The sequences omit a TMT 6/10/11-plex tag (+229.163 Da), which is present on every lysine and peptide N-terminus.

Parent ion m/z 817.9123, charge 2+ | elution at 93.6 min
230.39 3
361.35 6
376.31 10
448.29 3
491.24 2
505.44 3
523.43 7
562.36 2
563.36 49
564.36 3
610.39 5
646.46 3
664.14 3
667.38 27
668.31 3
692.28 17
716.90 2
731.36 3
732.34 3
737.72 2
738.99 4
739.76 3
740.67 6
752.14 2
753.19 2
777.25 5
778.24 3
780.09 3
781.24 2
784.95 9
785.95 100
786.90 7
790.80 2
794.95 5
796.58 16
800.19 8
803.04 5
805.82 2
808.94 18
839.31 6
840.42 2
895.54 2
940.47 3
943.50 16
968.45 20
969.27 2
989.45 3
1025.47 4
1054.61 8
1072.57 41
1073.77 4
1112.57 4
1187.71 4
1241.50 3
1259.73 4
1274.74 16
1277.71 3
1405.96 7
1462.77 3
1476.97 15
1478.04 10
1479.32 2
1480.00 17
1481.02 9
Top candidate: MSDEFEGSFK
ID confidence: firm
Modifications: only the fixed ones; Chemical formula: C67[13C]8H113N13[15N]2O23S; Error: +2.3 ppm; Backbone bonds with an ion: 9 of 9; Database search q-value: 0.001; Protein: Bcl2-associated agonist of cell death (Bad, Q61337); Observed mass: 1633.810 Da; Order not fixed by the main ion series: none
Explained peaks: b3 = 563.36 | y7 = 1072.57 | y4 = 667.38 | b6 = 968.45 | prec-H2O(2+) = 808.94 | b4 = 692.28 | y9 = 1274.74 | y6 = 943.50 | y5 = 796.58 | y1 = 376.31 | y7-H2O = 1054.61 | y2 = 523.43 | b5 = 839.31 | b1 = 361.35 | y3 = 610.39 | b9 = 1259.73 | b7 = 1025.47 | b8 = 1112.57 | y8 = 1187.71 | b9-H2O = 1241.50 | b3+i = 564.36 | a6 = 940.47 | y4+i = 668.31 | b2 = 448.29 | y2-H2O = 505.44 | b6+i = 969.27 | b5+i = 840.42

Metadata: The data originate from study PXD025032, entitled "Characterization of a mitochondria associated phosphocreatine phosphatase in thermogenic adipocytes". In terms of species, the sample is from Mus musculus. The proteins had been digested by trypsin. Fragment spectra were generated by CID and measured on Orbitrap Fusion Lumos. MS2 resolution: low (0.5 m/z tolerance).